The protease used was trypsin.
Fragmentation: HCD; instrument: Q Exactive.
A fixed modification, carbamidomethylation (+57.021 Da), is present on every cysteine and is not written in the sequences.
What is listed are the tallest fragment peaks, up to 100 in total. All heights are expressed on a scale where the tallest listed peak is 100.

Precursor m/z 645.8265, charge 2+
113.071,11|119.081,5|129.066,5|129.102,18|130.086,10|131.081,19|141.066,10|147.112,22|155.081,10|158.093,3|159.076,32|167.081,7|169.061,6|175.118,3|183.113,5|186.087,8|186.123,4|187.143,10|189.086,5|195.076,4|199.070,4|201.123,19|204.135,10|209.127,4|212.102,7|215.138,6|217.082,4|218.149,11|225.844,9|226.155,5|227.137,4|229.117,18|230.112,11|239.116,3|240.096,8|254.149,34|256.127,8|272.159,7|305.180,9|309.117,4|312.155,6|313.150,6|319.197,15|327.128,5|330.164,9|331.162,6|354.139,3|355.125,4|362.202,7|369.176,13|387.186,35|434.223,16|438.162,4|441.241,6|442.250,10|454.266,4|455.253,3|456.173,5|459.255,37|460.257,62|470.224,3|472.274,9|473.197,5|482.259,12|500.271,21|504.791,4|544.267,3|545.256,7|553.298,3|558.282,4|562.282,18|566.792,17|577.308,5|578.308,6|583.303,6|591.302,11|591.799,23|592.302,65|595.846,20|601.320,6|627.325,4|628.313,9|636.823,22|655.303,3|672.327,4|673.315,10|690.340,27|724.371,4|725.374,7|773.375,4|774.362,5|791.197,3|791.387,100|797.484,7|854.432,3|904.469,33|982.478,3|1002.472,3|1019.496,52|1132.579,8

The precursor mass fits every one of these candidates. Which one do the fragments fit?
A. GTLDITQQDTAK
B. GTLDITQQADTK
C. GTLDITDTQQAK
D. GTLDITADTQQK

The answer is A, GTLDITQQDTAK. The number of matched b and y ions is 16 for A, 14 for B, 13 for C and 12 for D.

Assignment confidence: 99%
Assignments: 791.387 y7, 1019.496 y9, 387.186 b4, 254.149 b3-H2O, 904.469 y8, 159.076 b2, 690.340 y6, 147.112 y1, 636.823 precursor-H2O²⁺, 500.271 b5, 131.081 a2, 201.123 y2-NH3, 129.102 y1-H2O, 562.282 y5, 229.117 int(LD), 566.792 y10²⁺, 434.223 y4, 319.197 y3, 369.176 b4-H2O, 482.259 b5-H2O, 218.149 y2, 230.112 int(TQ), 187.143 int(TL-CO), 141.066 b2-H2O, 130.086 y1-NH3, 673.315 y6-NH3, 330.164 int(TLD), 472.274 a5, 1132.579 y10, 212.102 int(TQ-H2O), 545.256 y5-NH3, 272.159 b3, 215.138 int(TL), 601.320 b6, 312.155 int(TLD-H2O), 583.303 b6-H2O, 473.197 int(TQQD), 774.362 y7-NH3, 189.086 int(DT-CO), 217.082 int(DT), 558.282 y10-NH3²⁺, 199.070 int(DT-H2O), 672.327 y6-H2O, 773.375 y7-H2O, 544.267 y5-H2O, 1002.472 y9-NH3